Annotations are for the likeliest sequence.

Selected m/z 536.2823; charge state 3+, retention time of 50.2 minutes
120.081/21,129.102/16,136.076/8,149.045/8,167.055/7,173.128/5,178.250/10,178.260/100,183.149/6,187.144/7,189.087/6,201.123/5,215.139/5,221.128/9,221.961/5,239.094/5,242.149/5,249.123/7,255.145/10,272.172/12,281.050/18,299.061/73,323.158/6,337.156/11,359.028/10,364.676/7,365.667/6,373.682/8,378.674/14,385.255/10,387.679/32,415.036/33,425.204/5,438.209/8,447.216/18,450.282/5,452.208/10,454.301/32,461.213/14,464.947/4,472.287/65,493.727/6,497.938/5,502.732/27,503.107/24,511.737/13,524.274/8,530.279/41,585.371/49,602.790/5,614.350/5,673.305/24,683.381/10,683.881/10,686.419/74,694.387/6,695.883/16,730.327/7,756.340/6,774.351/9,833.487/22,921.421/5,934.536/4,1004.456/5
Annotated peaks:
* 272.17 = y2
* 385.26 = y3
* 472.29 = y4
* 585.37 = y5
* 686.42 = y6
* 833.49 = y7
* 934.54 = y8
* 614.35 = y10++
* 695.88 = y11++
* 497.94 = y12+++
* 673.31 = b5
* 337.16 = b5++
* 774.35 = b6
* 387.68 = b6++
* 921.42 = b7
* 461.21 = b7++
* 511.74 = b8++
* 255.15 = y2-NH3
* 756.34 = b6-H2O
* 378.67 = b6-H2O++
* 452.21 = b7-H2O++
* 1004.46 = b8-H2O
* 502.73 = b8-H2O++
* 602.79 = b10-H2O++
* 189.09 = a2
* 530.28 = precursor-H2O+++
* 173.13 = int LS-CO
* 187.14 = int TL-CO
* 201.12 = int LS
* 215.14 = int TL
* 221.13 = int TF-CO
* 249.12 = int TF
* 120.08 = immonium F
* 136.08 = immonium Y
Peptide candidates:
1) DTYRHTFTLSLPR, confident
Modifications: none; Elemental formula: C72H111N21O21; Theoretical neutral mass: 1605.8263 Da; Error: -0.8 ppm; Share of listed intensity explained: 55%; Bonds covered: 10 of 12; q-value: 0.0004; Taxon: Homo sapiens

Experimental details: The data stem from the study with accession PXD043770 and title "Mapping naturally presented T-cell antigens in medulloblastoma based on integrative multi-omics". The sample material stems from Homo sapiens. The sample: material: brain tumor tissue; clinical group: medulloblastoma; extract: HLA class II immunoprecipitation (Tü39 and L243). Was there a digestion step? No, the peptides were measured without protease treatment. Which instrument and fragmentation? Orbitrap Fusion Lumos and HCD.